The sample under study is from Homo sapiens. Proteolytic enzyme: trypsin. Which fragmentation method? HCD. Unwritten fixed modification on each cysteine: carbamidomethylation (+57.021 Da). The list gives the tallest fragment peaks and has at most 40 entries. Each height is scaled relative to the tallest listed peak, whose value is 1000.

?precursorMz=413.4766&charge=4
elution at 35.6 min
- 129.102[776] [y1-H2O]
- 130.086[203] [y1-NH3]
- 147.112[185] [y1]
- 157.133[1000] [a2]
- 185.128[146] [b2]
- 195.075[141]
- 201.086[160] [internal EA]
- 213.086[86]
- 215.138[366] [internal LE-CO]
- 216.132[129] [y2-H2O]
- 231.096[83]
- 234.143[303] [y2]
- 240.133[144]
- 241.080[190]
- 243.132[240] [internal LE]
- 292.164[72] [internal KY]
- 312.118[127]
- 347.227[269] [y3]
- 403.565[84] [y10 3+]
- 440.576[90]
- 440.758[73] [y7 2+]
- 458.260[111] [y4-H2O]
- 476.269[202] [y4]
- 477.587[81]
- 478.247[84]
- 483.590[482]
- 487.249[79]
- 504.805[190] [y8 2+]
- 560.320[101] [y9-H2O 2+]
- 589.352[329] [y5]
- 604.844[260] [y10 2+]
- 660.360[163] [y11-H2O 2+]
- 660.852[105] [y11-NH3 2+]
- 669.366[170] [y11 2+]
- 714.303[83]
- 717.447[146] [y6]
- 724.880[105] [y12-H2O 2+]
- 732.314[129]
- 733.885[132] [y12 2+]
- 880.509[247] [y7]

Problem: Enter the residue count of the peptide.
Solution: Number of residues: 14.

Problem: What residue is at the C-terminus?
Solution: Lysine, symbol K.

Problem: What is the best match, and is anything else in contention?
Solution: ALEEAEKYKLELSK
Match confidence: very high
Alternative assignments: none found

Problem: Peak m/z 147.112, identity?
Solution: The m/z 147.112 peak is y1, meaning the last residue (K), charge 1+.

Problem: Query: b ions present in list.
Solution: b2.

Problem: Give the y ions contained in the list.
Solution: y1, y2, y3, y4, y5, y6, y7, y8, y10, y11 and y12.

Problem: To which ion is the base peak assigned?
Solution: m/z 157.133, ion a2, the first 2 residues (AL), charge 1+, minus CO.